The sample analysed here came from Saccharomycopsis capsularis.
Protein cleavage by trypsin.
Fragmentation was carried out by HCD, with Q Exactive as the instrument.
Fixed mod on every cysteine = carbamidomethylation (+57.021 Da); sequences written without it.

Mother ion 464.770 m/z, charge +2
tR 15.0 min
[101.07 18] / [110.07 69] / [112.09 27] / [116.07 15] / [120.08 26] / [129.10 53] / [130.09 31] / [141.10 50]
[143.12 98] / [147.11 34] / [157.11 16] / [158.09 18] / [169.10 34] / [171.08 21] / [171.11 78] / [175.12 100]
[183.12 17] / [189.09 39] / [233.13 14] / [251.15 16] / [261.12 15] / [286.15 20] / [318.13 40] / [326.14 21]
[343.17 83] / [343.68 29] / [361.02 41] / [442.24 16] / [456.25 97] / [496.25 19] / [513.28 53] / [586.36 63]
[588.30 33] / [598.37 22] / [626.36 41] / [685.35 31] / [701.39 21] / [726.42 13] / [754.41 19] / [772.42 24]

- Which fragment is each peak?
  101.07 -> Imm-Q, 112.09 -> Imm-R-NH3, 143.12 -> int. VA-CO, 157.11 -> y1-H2O, 158.09 -> y1-NH3, 171.11 -> int. VA, 175.12 -> y1, 286.15 -> y2-NH3, 326.14 -> b3-NH3, 343.17 -> b3, 442.24 -> b4, 456.25 -> p-NH3 2+, 496.25 -> b5-NH3, 513.28 -> b5, 586.36 -> y5, 598.37 -> a6, 626.36 -> b6, 701.39 -> y6, 726.42 -> a7, 754.41 -> b7, 772.42 -> y7

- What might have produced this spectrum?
  RADVALQR (firm)

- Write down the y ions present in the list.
  y1, y5, y6 and y7.

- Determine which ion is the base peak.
  m/z 175.12, ion y1, the last residue (R), charge 1+.

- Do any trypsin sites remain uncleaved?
  Yes, 1: after R1.